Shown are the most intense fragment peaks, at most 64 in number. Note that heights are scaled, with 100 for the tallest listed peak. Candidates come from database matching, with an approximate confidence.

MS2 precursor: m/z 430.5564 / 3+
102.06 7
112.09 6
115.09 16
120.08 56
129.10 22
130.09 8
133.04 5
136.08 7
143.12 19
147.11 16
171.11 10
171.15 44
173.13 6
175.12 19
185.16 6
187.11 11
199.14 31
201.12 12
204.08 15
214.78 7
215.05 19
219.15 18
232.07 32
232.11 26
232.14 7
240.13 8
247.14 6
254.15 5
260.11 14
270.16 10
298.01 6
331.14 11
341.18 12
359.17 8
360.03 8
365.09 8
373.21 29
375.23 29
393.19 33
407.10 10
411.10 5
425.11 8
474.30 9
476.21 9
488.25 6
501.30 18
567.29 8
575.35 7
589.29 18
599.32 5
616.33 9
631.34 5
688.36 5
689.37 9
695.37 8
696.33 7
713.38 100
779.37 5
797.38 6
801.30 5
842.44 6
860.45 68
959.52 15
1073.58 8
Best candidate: AC(+57.02)VVFPDKPEK
Estimated probability: 99%
Modifications: carbamidomethylation on C2; Molecular formula: C58H92N14O17S; Theoretical neutral mass: 1288.6486 Da; Error: -0.9 ppm; Cleavages seen: 8 of 10; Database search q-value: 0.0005; Protein: Protein LOW PSII ACCUMULATION 3, chloroplastic (LOC107824589, A0A1S4D0D5); Precursor neutral mass: 1288.647 Da
Interpreted peaks: {"imm. E": 102.06, "imm. F": 120.08, "y1-H2O": 129.10, "y1-NH3": 130.09, "imm. C(cam)": 133.04, "y1": 147.11, "VV-CO internal": 171.15, "y3^2+": 187.11, "VV internal": 199.14, "a2": 204.08, "VF-CO internal": 219.15, "b2": 232.07, "C(+57.02)V-CO internal": 232.11, "VF internal": 247.14, "C(+57.02)V internal": 260.11, "b3": 331.14, "PDK internal": 341.18, "C(+57.02)VV internal": 359.17, "y3": 373.21, "FPDK internal": 488.25, "y4": 501.30, "y5": 616.33, "y6-H2O": 695.37, "y6": 713.38, "y7-H2O": 842.44, "y7": 860.45, "y8": 959.52}

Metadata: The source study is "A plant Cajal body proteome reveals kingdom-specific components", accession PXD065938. The sample under study is from Nicotiana benthamiana. Proteins were subjected to digestion with trypsin. These are deconvoluted peaks, so an ion of higher charge, the precursor included, can appear at its 1+ m/z.